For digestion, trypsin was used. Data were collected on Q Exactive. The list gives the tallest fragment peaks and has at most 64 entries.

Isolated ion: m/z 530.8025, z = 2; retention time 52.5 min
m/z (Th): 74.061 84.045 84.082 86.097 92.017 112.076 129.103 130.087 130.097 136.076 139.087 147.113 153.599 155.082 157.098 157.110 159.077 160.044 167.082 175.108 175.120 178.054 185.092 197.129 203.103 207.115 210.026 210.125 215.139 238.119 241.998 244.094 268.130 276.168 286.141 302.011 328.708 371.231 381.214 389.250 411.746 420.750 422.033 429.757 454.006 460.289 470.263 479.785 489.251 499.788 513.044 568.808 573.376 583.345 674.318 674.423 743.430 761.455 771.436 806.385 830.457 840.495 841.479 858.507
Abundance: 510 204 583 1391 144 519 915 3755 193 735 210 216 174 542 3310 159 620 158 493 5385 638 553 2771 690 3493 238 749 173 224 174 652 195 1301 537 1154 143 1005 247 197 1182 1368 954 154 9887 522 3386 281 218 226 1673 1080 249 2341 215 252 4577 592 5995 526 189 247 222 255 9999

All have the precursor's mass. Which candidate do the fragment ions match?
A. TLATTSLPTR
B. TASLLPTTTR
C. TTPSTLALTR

Choice C, TTPSTLALTR. The matched b and y ions number 3 for A, 3 for B and 10 for C.

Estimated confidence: confident
Peak annotations: 858.507 y8, 429.757 y8^2+, 761.455 y7, 175.108 a2, 674.423 y6, 203.103 b2, 460.289 y4, 185.092 b2-H2O, 573.376 y5, 86.097 immonium L/I, 268.130 internal-TPS-H2O, 389.250 y3, 286.141 internal-TPS, 328.708 y6-H2O^2+, 420.750 y8-H2O^2+, 197.129 internal-TL-H2O, 175.120 y1, 276.168 y2, 74.061 a1, 470.263 internal-PSTLA, 841.479 y8-NH3, 215.139 internal-TL, 840.495 y8-H2O, 583.345 internal-PSTLAL, 157.110 y1-H2O